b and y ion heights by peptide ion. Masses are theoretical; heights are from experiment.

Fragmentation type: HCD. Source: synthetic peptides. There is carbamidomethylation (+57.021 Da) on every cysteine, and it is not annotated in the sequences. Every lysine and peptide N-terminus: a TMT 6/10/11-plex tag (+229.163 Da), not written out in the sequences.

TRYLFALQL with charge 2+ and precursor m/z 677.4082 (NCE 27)
• 260.160: 1000 y2
• 373.245: 200 y3
• 382.237: 100 b4(2+)
• 455.771: 300 b5(2+)
• 487.319: 100 b2
• 491.290: 700 b6(2+)
• 547.832: 2200 b7(2+)
• 591.350: 100 y5
• 611.861: 10000 b8(2+)
• 763.466: 100 b4
• 910.535: 200 b5
• 981.572: 600 b6
• 1094.656: 1400 b7

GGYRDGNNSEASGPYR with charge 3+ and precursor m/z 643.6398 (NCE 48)
• 175.119: 10000 y1
• 287.192: 700 b1
• 290.148: 400 y5(2+)
• 332.192: 800 b4(2+)
• 338.182: 500 y2
• 344.213: 2600 b2
• 389.706: 1600 b5(2+)
• 418.217: 4399 b6(2+)
• 435.235: 1899 y3
• 475.238: 3401 b7(2+)
• 492.257: 3000 y4
• 507.276: 3601 b3
• 532.260: 2000 b8(2+)
• 575.776: 2000 b9(2+)
• 579.289: 3899 y5
• 640.297: 5000 b10(2+)
• 650.326: 5801 y6
• 675.815: 1801 b11(2+)
• 719.331: 1700 b12(2+)
• 747.842: 1500 b13(2+)
• 779.368: 1500 y7
• 793.353: 600 y14(2+)
• 866.400: 2600 y8
• 980.443: 800 y9
• 1094.486: 600 y10
• 1151.508: 600 y11
• 1266.535: 600 y12

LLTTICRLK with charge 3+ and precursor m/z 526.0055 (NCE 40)
• 245.184: 118 y2(2+)
• 323.234: 823 y3(2+)
• 343.254: 6943 b1
• 376.276: 10000 y1
• 403.249: 706 y4(2+)
• 456.338: 4587 b2
• 459.791: 706 y5(2+)
• 489.360: 9058 y2
• 510.315: 823 y6(2+)
• 544.328: 2705 b7(2+)
• 557.386: 4824 b3
• 560.839: 2235 y7(2+)
• 600.870: 471 b8(2+)
• 617.381: 5410 y8(2+)
• 645.461: 353 y3
• 658.434: 8823 b4
• 771.518: 2118 b5
• 805.492: 823 y4
• 918.576: 588 y5
• 931.548: 941 b6
• 1019.623: 1059 y6
• 1120.671: 1530 y7
• 1200.734: 118 b8
• 1233.755: 823 y8

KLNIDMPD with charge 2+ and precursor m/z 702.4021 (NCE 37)
• 231.098: 3701 y2
• 362.138: 200 y3
• 464.323: 400 b4(2+)
• 521.837: 10000 b5(2+)
• 587.357: 400 b6(2+)
• 587.428: 300 b1
• 700.512: 100 b2
• 814.555: 300 b3
• 1042.666: 1000 b5
• 1173.707: 100 b6

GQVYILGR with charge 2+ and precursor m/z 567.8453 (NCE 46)
• 175.119: 5898 y1
• 232.140: 1600 y2
• 287.192: 1700 b1
• 345.224: 1300 y3
• 415.250: 8301 b2
• 458.309: 800 y4
• 514.319: 10000 b3
• 621.372: 1000 y5
• 677.382: 7300 b4
• 720.440: 600 y6
• 790.466: 1000 b5
• 848.499: 300 y7
• 903.550: 100 b6

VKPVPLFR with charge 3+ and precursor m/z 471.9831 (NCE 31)
• 175.119: 5601 y1
• 266.666: 100 y4(2+)
• 322.187: 200 y2
• 329.239: 1300 b1
• 343.752: 4800 b2(2+)
• 392.278: 300 b3(2+)
• 435.271: 100 y3
• 441.812: 9502 b4(2+)
• 490.339: 800 b5(2+)
• 532.324: 2100 y4
• 543.355: 3701 y7(2+)
• 546.881: 10000 b6(2+)
• 620.415: 3701 b7(2+)
• 686.497: 300 b2
• 728.445: 3899 y6
• 882.618: 500 b4
• 1085.703: 200 y7
• 1092.755: 300 b6

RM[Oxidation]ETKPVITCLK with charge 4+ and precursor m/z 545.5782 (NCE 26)
• 193.639: 200 b1(2+)
• 245.184: 500 y2(2+)
• 325.199: 1300 y3(2+)
• 331.678: 800 b3(2+)
• 374.223: 600 b5(3+)
• 375.723: 1500 y4(2+)
• 376.276: 6401 y1
• 382.202: 300 b4(2+)
• 439.597: 1000 b7(3+)
• 477.292: 5200 b8(3+)
• 489.360: 4500 y2
• 510.974: 4299 b9(3+)
• 530.325: 10000 y7(2+)
• 560.831: 400 b5(2+)
• 564.318: 4800 b10(3+)
• 602.012: 3301 b11(3+)
• 649.390: 3799 y3
• 658.892: 1100 b7(2+)
• 708.954: 600 y8(2+)
• 715.434: 2700 b8(2+)
• 750.438: 3799 y4
• 759.478: 1100 y9(2+)
• 765.958: 800 b9(2+)
• 823.999: 500 y10(2+)
• 1059.643: 600 y7

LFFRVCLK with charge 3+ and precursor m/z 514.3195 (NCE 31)
• 245.184: 300 y2(2+)
• 325.199: 2000 y3(2+)
• 343.254: 3101 b1
• 374.733: 700 y4(2+)
• 376.276: 10000 y1
• 397.250: 5098 b4(2+)
• 446.784: 900 b5(2+)
• 452.784: 500 y5(2+)
• 489.360: 8101 y2
• 490.323: 4900 b2
• 526.318: 900 y6(2+)
• 526.799: 1801 b6(2+)
• 583.341: 900 b7(2+)
• 599.852: 7002 y7(2+)
• 637.391: 2300 b3
• 649.390: 8101 y3
• 748.459: 5298 y4
• 793.492: 300 b4
• 1165.675: 300 b7